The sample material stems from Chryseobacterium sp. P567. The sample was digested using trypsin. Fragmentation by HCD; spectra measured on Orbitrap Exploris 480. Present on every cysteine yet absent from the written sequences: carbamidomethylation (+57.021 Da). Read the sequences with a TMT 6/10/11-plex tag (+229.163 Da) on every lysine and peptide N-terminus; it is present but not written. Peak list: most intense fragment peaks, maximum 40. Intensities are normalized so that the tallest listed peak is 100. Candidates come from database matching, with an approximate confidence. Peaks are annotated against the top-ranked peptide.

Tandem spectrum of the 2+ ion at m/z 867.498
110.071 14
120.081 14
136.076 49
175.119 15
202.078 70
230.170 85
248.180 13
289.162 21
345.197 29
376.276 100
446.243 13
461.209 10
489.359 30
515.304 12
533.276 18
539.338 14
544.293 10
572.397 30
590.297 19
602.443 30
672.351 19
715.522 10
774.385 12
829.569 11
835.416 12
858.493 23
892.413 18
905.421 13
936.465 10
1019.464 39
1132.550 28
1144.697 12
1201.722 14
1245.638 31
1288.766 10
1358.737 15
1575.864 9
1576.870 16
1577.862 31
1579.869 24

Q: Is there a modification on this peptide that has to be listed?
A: None to report.

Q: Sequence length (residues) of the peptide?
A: Residues: 12.

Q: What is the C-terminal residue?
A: The residue is lysine (K).

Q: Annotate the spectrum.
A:
y1 376.276
y2 489.359
y3 602.443
y4 715.522
y5 829.569
y8 1144.697
y9 1201.722
b1 345.197
b2 446.243
b3 533.276
b4 590.297
b6 774.385
b7 905.421
b8 1019.464
b9 1132.550
b10 1245.638
precursor-H2O 2+ 858.493
intact tag 230.170

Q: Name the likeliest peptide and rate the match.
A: DTSGPSMNILIK
Match probability: 99%

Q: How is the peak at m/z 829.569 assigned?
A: You are looking at y5 at m/z 829.569, which corresponds to the last 5 residues (NILIK), charge 1+.

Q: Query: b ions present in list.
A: b1, b2, b3, b4, b6, b7, b8, b9 and b10.

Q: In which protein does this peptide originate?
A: Putative K(+)-stimulated pyrophosphate-energized sodium pump (hppA, A0AAD0YQT3, Chryseobacterium indologenes), residues 675 to 686 (not unique: other genes encoding it, 1).

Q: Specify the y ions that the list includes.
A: y1, y2, y3, y4, y5, y8 and y9.